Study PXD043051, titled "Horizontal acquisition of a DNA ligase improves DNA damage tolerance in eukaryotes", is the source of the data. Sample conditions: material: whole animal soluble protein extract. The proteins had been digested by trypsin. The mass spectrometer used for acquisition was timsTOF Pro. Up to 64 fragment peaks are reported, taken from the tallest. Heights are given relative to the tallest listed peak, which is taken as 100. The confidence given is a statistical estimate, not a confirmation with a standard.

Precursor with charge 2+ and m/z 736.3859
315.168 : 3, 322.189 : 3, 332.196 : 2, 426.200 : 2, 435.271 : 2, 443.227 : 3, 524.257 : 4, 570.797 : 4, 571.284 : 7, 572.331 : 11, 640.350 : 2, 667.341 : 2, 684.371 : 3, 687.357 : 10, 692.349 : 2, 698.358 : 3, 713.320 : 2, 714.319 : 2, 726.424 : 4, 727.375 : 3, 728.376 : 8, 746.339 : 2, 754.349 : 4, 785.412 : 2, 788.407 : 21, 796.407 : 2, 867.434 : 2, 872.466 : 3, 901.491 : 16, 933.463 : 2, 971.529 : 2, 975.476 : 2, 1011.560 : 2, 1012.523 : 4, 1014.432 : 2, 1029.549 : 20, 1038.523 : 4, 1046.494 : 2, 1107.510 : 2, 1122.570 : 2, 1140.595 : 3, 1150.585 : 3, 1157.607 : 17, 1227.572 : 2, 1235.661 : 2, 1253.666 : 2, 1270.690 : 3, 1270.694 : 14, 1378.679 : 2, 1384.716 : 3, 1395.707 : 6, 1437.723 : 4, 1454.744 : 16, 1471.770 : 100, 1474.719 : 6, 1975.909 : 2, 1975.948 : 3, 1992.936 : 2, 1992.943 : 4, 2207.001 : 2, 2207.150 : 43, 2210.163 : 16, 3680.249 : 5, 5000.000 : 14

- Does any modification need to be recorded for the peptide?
  No modification to report.

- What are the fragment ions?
  y_2 = 322.189, y_3 = 435.271, y_4 = 572.331, y_5 = 687.357, y_6 = 788.407, y_7 = 901.491, y_8 = 1029.549, y_9 = 1157.607, y_10 = 1270.690, b_3 = 315.168, b_4 = 443.227, b_5 = 571.284, b_6 = 684.371, b_7 = 785.412, b_10 = 1150.585, y_8-NH3 = 1012.523, y_9-NH3^2 = 570.797, y_10-NH3 = 1253.666, b_4-NH3 = 426.200, b_6-NH3 = 667.341, precursor-H2O^2 = 727.375, precursor = 1471.770

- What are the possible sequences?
  SNLQQITDHIFR [0.99]

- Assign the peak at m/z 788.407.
  The identity of the m/z 788.407 peak is y_6: the last 6 residues (TDHIFR), charge 1+.

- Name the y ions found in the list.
  y2, y3, y4, y5, y6, y7, y8, y9 and y10.